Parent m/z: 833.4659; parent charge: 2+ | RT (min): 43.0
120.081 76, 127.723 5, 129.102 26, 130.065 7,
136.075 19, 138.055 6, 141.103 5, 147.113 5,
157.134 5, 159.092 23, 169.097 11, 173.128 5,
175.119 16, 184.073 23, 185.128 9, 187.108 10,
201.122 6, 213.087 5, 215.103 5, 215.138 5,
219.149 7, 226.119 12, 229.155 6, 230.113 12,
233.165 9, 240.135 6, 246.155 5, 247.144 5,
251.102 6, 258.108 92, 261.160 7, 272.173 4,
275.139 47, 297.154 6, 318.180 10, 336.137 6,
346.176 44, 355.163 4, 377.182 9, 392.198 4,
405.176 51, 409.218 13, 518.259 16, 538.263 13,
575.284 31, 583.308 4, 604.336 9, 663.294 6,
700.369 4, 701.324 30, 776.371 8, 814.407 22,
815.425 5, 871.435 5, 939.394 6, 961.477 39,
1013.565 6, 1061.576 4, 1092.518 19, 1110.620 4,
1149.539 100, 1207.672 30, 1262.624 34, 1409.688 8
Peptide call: (+27.99)-VFAIPPSFASIFLTK (0.35) / anything else (0.65)
Neutral mass: 1664.917 Da
Labelled peaks:
120.081 76 (Imm-F), 127.723 5 (unknown), 129.102 26 (y1-H2O), 130.065 7 (unknown),
136.075 19 (unknown), 138.055 6 (unknown), 141.103 5 (unknown), 147.113 5 (y1),
157.134 5 (unknown), 159.092 23 (unknown), 169.097 11 (unknown), 173.128 5 (unknown),
175.119 16 (unknown), 184.073 23 (unknown), 185.128 9 (unknown), 187.108 10 (unknown),
201.122 6 (unknown), 213.087 5 (unknown), 215.103 5 (unknown), 215.138 5 (unknown),
219.149 7 (unknown), 226.119 12 (unknown), 229.155 6 (unknown), 230.113 12 (unknown),
233.165 9 (unknown), 240.135 6 (unknown), 246.155 5 (unknown), 247.144 5 (a2),
251.102 6 (unknown), 258.108 92 (unknown), 261.160 7 (unknown), 272.173 4 (unknown),
275.139 47 (b2), 297.154 6 (unknown), 318.180 10 (a3), 336.137 6 (unknown),
346.176 44 (b3), 355.163 4 (unknown), 377.182 9 (unknown), 392.198 4 (unknown),
405.176 51 (unknown), 409.218 13 (unknown), 518.259 16 (unknown), 538.263 13 (unknown),
575.284 31 (unknown), 583.308 4 (unknown), 604.336 9 (y11 2+), 663.294 6 (unknown),
700.369 4 (unknown), 701.324 30 (unknown), 776.371 8 (unknown), 814.407 22 (unknown),
815.425 5 (unknown), 871.435 5 (unknown), 939.394 6 (unknown), 961.477 39 (unknown),
1013.565 6 (y9), 1061.576 4 (unknown), 1092.518 19 (unknown), 1110.620 4 (y10),
1149.539 100 (unknown), 1207.672 30 (y11), 1262.624 34 (unknown), 1409.688 8 (unknown)

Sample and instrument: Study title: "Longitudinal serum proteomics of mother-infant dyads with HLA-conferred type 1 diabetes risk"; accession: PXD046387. Sampled organism(s): Homo sapiens. Sample conditions: material: serum; clinical group: HLA-conferred type 1 diabetes risk; time: time of delivery. Proteolysis: trypsin. Setup: Q Exactive HF, HCD.